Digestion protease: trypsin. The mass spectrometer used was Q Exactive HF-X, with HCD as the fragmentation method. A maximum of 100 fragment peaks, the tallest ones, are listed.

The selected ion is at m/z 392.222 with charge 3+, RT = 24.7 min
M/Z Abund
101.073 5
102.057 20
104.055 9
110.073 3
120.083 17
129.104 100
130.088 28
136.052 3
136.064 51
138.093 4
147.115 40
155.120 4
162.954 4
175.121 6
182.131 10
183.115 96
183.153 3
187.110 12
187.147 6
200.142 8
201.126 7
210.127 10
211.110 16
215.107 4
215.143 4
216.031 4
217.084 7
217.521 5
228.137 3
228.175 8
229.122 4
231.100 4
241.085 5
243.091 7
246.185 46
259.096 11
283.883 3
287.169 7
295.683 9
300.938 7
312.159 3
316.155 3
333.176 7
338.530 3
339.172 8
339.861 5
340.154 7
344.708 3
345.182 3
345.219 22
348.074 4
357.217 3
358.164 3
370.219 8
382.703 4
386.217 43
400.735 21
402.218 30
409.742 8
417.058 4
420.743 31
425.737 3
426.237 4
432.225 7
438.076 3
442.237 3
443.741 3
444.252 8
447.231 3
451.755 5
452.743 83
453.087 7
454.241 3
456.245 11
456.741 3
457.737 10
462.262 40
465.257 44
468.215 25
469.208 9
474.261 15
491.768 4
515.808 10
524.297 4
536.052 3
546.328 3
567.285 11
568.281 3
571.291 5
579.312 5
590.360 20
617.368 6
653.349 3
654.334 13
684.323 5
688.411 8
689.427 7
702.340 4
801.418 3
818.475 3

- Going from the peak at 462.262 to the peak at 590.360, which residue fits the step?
  They sit 128.098 apart, and that matches lysine (K) (residue mass 128.095).

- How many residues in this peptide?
  Residue count: 10.

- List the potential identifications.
  QVEEVKSEVK
ID confidence: 0.99
Could also be: n/a

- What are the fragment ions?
  y1	147.12
y2	246.19
y4	462.26
y5	590.36
y5(2+)	295.68
y6	689.43
y6(2+)	345.22
y7	818.48
y7(2+)	409.74
y8(2+)	474.26
b2	228.14
y1-H2O	129.10
y1-NH3	130.09
y2-H2O	228.18
y3-H2O	357.22
y4-H2O	444.25
y5-NH3(2+)	287.17
y7-H2O(2+)	400.74
y8-H2O(2+)	465.26
b2-H2O	210.13
b2-NH3	211.11
b3-H2O	339.17
b3-NH3	340.15
b4-H2O	468.22
b4-NH3	469.21
b5-H2O	567.29
a1	101.07
a2	200.14
p-H2O(3+)	386.22
int(SEV)	316.16
int(KSE)	345.18
int(VEE)	358.16
imm(E)	102.06

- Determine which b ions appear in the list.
  b2.

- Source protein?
  YtxH domain-containing protein (RAK27_06805, A0AAW9K207, Carnobacterium maltaromaticum), residues 167 to 176.

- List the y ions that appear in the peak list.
  y1, y2, y4, y5, y6, y7 and y8.